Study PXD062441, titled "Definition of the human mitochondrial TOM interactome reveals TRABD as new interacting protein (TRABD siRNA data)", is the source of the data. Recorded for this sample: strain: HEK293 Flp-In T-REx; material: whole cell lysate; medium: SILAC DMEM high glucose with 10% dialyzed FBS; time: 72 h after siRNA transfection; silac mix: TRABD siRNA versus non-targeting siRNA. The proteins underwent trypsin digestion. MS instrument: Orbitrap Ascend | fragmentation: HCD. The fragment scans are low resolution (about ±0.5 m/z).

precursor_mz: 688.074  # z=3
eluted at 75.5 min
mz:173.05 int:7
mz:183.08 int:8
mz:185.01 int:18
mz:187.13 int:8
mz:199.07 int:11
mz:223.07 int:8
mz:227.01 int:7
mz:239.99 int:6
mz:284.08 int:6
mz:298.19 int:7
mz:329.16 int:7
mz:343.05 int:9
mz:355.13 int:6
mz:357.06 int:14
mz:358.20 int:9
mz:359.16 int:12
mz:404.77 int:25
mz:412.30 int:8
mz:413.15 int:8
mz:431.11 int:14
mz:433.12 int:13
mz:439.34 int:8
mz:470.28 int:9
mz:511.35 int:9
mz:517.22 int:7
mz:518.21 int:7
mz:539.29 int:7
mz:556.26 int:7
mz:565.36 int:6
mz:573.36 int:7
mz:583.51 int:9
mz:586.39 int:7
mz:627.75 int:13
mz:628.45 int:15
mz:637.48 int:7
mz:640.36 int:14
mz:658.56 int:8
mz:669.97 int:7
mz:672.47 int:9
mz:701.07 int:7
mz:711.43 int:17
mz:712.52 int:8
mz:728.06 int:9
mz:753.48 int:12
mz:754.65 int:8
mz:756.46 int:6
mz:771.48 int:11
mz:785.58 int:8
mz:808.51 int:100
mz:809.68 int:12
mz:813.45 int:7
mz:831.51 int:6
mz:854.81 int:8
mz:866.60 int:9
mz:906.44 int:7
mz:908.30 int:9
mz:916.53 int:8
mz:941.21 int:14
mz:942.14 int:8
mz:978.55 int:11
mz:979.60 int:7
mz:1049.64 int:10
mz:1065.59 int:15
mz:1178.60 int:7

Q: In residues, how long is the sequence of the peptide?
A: Residue count: 20.

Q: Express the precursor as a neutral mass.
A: Using (m/z − 1.00728) × 3, the mass is 2061.200 Da.

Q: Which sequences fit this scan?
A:
1) TTVLTAALLLSGIPAEVINR(+10) (confident)

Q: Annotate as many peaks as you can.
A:
mz,ion
412.30,y3+
511.35,y4+
640.36,y5+
711.43,y6+
808.51,y7+
404.77,y7++
978.55,y9+
1065.59,y10+
1178.60,y11+
771.48,b8+
627.75,b13++
637.48,y12-H2O++
284.08,b3-H2O+
753.48,b8-H2O+
866.60,b9-H2O+
185.01,y1+ or b2-H2O+
712.52,y6+ isotope
754.65,b8-H2O+ isotope
809.68,y7+ isotope

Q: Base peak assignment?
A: The peak at m/z 808.51 is y7+: the last 7 residues (PAEVINR), charge 1+.